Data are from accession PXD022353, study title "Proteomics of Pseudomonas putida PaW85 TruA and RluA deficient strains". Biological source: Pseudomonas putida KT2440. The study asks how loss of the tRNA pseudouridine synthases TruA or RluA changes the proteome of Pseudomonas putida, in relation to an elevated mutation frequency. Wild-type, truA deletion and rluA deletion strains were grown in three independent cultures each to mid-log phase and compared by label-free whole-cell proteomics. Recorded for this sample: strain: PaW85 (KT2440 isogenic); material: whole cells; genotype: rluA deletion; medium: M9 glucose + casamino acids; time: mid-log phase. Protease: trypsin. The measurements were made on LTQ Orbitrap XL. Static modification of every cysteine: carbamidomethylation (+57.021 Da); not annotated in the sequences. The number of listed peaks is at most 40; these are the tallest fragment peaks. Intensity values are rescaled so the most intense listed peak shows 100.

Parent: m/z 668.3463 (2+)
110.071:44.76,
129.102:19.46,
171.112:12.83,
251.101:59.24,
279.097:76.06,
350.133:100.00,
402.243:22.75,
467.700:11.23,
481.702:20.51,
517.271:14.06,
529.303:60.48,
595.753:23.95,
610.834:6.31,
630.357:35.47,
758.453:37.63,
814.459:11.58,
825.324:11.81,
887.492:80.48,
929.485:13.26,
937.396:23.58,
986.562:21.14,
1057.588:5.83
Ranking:
1. DYAVEKLDVAGR, secure
PTMs: none
Elemental formula: C58H94N16O20
Monoisotopic mass: 1334.6830 Da
Cleavages seen: 8 of 11
Source protein: tRNA/tmRNA (uracil-C(5))-methyltransferase (trmA, Q88E14)
Position in protein: 161-172
Peak annotations:
int AV	171.11
a2	251.10
b2	279.10
b3	350.13
y4	402.24
y5	517.27
y10(2+)	529.30
y11(2+)	610.83
y6	630.36
y7	758.45
y8	887.49
y9	986.56
y10	1057.59